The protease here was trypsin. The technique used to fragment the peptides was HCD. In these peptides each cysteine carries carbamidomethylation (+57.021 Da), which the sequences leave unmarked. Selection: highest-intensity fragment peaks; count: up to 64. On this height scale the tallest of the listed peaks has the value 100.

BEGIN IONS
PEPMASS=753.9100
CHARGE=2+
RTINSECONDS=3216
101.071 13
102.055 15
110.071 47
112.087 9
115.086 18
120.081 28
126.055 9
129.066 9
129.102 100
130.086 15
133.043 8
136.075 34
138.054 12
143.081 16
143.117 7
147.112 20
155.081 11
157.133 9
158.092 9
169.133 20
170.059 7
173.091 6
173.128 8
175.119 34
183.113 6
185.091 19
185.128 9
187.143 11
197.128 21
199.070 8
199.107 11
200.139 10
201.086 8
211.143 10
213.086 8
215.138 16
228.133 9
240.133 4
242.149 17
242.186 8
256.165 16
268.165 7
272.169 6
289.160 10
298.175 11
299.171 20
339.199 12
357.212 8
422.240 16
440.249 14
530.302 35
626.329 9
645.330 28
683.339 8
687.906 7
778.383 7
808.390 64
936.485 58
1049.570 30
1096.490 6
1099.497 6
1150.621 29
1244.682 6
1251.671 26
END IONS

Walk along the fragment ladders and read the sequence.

Neutral mass 1505.805 Da (precursor m/z 753.9100, 2+).

In the y series, reading runs from the C-terminus and begins at water plus a proton (19.018):
y1 175.119: +156.101 = R
y 289.160: +114.041 = possibly N, or G + G
y 530.302: +241.142 = maybe L/I + Q; order not shown
y 645.330: +115.028 = D
y 808.390: +163.060 = Y
y 936.485: +128.095 = K
y 1049.570: +113.085 = L/I
y 1150.621: +101.051 = T
y 1251.671: +101.050 = T
What is left from the last y ion to MH+: 255.14 = a stretch of undetermined residues

b ions in order from the N-terminus, measured from a proton (1.007):
b2 143.081: +142.074 = possibly A + A
b3 256.165: +113.084 = L/I
b4 357.212: +101.047 = T

Partial sequence: [142.074]LTTLKYD[241.142][114.041]R. L stands for leucine or isoleucine, which have the same mass.

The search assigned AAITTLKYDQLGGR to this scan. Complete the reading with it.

Gap 142.074 -> AA (142.074)
Gap 241.142 -> QL (241.143)
Gap 114.041 -> GG (114.043)
Its calculated mass is 1505.820 Da, and the precursor gives 1505.805.

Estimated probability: 0.90
Peak annotations: 101.071 imm. Q, 112.087 imm. R-17, 115.086 a2, 136.075 imm. Y, 143.081 b2, 157.133 int(AI-28), 158.092 y1-17, 175.119 y1, 185.128 int(AI), 187.143 int(IT-28), 197.128 int(IT-18), 215.138 int(IT), 228.133 int(LGG), 242.149 int(QL), 242.186 int(LK), 256.165 b3, 289.160 y3, 299.171 int(QLG), 339.199 b4-18, 357.212 b4, 440.249 b5-18, 530.302 y5, 626.329 y11^2, 645.330 y6, 808.390 y7, 936.485 y8, 1049.570 y9, 1150.621 y10, 1251.671 y11